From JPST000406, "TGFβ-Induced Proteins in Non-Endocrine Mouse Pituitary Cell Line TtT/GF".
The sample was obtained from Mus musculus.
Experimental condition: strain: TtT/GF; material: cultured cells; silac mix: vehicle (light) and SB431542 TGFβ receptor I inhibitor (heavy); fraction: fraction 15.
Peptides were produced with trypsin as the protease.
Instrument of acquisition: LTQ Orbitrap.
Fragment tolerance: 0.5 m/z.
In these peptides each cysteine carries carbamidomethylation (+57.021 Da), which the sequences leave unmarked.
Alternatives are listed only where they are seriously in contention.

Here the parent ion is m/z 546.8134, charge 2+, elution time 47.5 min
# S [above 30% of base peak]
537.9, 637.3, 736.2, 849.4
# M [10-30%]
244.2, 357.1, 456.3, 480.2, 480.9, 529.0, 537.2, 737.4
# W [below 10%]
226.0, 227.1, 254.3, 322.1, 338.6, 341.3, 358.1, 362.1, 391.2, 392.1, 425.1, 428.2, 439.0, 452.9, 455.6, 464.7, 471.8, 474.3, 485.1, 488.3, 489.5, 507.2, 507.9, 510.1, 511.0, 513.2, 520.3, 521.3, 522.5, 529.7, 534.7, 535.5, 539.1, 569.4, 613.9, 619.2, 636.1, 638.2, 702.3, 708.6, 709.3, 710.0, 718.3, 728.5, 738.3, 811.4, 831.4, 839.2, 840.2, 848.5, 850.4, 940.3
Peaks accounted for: 254.3 -> y2 | 391.2 -> y3 | 637.3 -> y5 | 736.2 -> y6 | 849.4 -> y7 | 489.5 -> y8++ | 244.2 -> b2 | 357.1 -> b3 | 456.3 -> b4 | 839.2 -> b7 | 940.3 -> b8 | 520.3 -> y4-H2O | 831.4 -> y7-H2O | 480.2 -> y8-H2O++ | 226.0 -> b2-H2O | 227.1 -> b2-NH3 | 537.2 -> b5-H2O | 428.2 -> a4 | 811.4 -> a7 | 537.9 -> p-H2O++ | 358.1 -> b3 isotope | 392.1 -> y3 isotope | 521.3 -> y4-H2O isotope | 638.2 -> y5 isotope | 737.4 -> y6 isotope | 840.2 -> b7 isotope | 850.4 -> y7 isotope
Call: DQLVVFHTK[Label:13C(6)]
Match confidence: 99%
Modifications: a heavy SILAC label on K9 | Precursor error: +4.7 ppm | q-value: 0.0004 | From protein: Unconventional myosin-Id (Myo1d, Q5SYD0) | Protein positions: 914-922 | Species: Mus musculus | Measured neutral mass: 1091.612 Da | Order taken from the database: V5-F6